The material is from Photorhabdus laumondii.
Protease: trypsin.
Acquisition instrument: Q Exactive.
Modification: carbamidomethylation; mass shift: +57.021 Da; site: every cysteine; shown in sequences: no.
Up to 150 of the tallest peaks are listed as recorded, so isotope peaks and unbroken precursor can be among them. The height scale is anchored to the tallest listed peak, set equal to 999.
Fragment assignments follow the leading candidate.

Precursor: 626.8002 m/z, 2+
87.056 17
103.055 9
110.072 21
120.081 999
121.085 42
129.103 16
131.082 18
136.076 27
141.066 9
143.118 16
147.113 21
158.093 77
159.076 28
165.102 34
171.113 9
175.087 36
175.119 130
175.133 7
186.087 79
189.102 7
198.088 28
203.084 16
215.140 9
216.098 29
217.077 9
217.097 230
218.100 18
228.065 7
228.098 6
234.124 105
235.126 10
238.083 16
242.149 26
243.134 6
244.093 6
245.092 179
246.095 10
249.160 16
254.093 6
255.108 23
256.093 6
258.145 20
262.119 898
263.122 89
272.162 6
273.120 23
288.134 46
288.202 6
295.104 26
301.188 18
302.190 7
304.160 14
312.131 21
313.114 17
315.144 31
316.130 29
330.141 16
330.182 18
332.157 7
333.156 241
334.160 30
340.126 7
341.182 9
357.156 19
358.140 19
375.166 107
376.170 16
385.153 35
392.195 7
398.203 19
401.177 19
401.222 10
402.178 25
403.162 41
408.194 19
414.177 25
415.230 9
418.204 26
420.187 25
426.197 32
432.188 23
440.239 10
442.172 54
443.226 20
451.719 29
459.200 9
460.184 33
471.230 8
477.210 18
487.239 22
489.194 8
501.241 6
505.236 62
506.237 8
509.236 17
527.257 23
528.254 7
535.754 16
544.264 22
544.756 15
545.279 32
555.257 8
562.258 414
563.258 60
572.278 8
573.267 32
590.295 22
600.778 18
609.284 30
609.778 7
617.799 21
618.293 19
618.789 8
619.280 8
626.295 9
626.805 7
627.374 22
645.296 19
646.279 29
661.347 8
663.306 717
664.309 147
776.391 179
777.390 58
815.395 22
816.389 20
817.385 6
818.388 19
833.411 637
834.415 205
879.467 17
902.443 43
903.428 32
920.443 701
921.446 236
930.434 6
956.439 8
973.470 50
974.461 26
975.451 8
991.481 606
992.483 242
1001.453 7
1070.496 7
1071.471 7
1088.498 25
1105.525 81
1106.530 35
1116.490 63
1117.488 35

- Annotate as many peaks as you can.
  * 120.081 = imm F
* 262.119 = b2
* 663.306 = y6
* 920.443 = y9
* 833.411 = y8
* 991.481 = y10
* 562.258 = y5
* 992.483 = y10+i
* 333.156 = b3
* 921.446 = y9+i
* 834.415 = y8+i
* 245.092 = b2-NH3
* 776.391 = y7
* 664.309 = y6+i
* 175.119 = y1
* 234.124 = a2
* 263.122 = b2+i
* 1105.525 = y11
* 186.087 = int. NA
* 158.093 = y1-NH3
* 505.236 = y4
* 563.258 = y5+i
* 777.390 = y7+i
* 973.470 = y10-H2O
* 121.085 = imm F+i
* 403.162 = b4-NH3
* 1106.530 = y11+i
* 460.184 = b5-NH3
* 573.267 = b6-NH3
* 315.144 = b3-H2O
* 334.160 = b3+i
* 451.719 = y9-H2O²⁺
* 216.098 = int. ASG
* 316.130 = b3-NH3
* 646.279 = y6-NH3
* 198.088 = int. ASG-H2O
* 159.076 = int. AS
* 974.461 = y10-NH3
* 418.204 = y3
* 402.178 = b4-H2O
* 1088.498 = y11-NH3
* 420.187 = b4
* 273.120 = int. NAS
* 255.108 = int. NAS-H2O
* 815.395 = y8-H2O
* 590.295 = b6
* 617.799 = precursor-H2O²⁺
* 816.389 = y8-H2O+i
* 258.145 = int. SGL
* 645.296 = y6-H2O
* 401.177 = y3-NH3
* 618.293 = precursor-NH3²⁺
* 131.082 = int. AS-CO
* 477.210 = b5
* 87.056 = imm N
* 330.141 = int. NASG
* 143.118 = int. GL-CO
* 544.756 = y11-NH3²⁺
* 304.160 = y2
* 246.095 = b2-NH3+i
* 235.126 = a2+i
* 459.200 = b5-H2O
* 215.140 = int. LT
* 141.066 = int. AS-H2O
* 171.113 = int. GL
* 572.278 = b6-H2O
* 506.237 = y4+i
* 619.280 = precursor-NH3²⁺+2i
* 975.451 = y10-NH3+i
* 618.789 = precursor-NH3²⁺+i
* 626.805 = precursor²⁺
* 392.195 = a4
* 332.157 = y6²⁺
* 272.162 = int. GLT
* 244.093 = int. NE
* 817.385 = y8-H2O+2i

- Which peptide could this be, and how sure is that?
    FNASGLTGSNER (99%)